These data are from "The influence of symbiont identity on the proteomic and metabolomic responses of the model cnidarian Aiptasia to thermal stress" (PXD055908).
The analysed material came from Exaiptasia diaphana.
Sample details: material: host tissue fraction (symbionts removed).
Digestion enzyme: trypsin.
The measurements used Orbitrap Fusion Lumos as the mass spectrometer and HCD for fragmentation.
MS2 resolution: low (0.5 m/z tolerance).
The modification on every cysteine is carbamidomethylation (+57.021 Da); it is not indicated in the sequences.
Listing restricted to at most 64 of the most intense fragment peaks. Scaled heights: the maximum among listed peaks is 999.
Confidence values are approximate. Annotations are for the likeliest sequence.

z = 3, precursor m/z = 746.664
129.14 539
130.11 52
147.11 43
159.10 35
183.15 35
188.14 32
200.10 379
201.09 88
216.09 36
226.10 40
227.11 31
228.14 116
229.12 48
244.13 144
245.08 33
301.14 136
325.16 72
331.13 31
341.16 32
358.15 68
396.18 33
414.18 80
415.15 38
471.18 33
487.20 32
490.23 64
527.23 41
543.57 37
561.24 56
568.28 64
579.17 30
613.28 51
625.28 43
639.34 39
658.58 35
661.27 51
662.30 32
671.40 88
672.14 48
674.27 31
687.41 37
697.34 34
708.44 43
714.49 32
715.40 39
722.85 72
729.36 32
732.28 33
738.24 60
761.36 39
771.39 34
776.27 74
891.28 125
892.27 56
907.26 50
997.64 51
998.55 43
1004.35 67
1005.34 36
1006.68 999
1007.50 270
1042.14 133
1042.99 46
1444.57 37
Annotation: 147.11: y1, 661.27: y6, 331.13: y6(2+), 776.27: y7, 891.28: y8, 1004.35: y9, 414.18: b4, 527.23: b5, 715.40: b7, 674.27: b12(2+), 129.14: y1-H2O, 200.10: y2-H2O, 396.18: b4-H2O, 697.34: b7-H2O, 1444.57: b13-H2O, 722.85: b13-H2O(2+), 892.27: y8+i
Best match: LDGQISTM(+15.99)QDELDDAENEAK (high)
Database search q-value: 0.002
Neutral mass: 2236.970 Da